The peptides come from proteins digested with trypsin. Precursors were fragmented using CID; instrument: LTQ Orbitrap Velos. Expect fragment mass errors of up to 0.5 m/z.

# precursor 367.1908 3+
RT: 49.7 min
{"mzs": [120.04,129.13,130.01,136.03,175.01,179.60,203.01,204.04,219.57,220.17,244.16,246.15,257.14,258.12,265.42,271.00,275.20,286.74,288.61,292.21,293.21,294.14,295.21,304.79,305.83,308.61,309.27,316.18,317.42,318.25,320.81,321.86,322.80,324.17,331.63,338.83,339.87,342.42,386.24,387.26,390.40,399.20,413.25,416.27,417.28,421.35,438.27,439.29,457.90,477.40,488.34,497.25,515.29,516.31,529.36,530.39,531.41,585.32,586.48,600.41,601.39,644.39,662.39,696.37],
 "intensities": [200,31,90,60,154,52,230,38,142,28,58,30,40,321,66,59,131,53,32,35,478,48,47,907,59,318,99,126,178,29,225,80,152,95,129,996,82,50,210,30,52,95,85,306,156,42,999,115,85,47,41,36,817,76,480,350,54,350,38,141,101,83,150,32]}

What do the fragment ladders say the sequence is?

A precursor at m/z 367.1908 with charge 3+ means a neutral mass of 1098.551 Da.

In the y series, reading runs from the C-terminus and begins at water plus a proton (19.018):
y2 275.20: +256.18 = tentatively K/Q + K/Q
y3 438.27: +163.07 = Y
y4 585.32: +147.05 = F
Last y -> MH+ (whole peptide): 514.24 = a stretch of undetermined residues

Reading the b ions from the N-terminus, with a proton (1.007) as the start:
b 386.24: +385.23 = a stretch of undetermined residues
b 515.29: +129.05 = E
b 662.39: +147.10 = F
Step from the last b ion to MH+ less water: 419.16 = a stretch of undetermined residues

So far the sequence reads [gap 385.23]EFY[gap 256.18], with masses in place of the unread parts.

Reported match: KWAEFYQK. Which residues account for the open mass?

KWA accounts for the 385.23 gap (calc. 385.211).
QK accounts for the 256.18 gap (calc. 256.154).
Peptide mass: 1098.550 Da (calculated).

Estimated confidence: near certain, 99%
Interpreted peaks:
imm. F	120.04
y1-H2O	129.13
imm. Y	136.03
y2-H2O	257.14
b4++	258.12
y2	275.20
y4++	293.21
b5-H2O++	322.80
b5++	331.63
b3	386.24
b3 iso1	387.26
b6++	413.25
y3	438.27
y3 iso1	439.29
b4-H2O	497.25
b4	515.29
b4 iso1	516.31
y4	585.32
y4 iso1	586.48
b5-H2O	644.39
b5	662.39
y5-H2O	696.37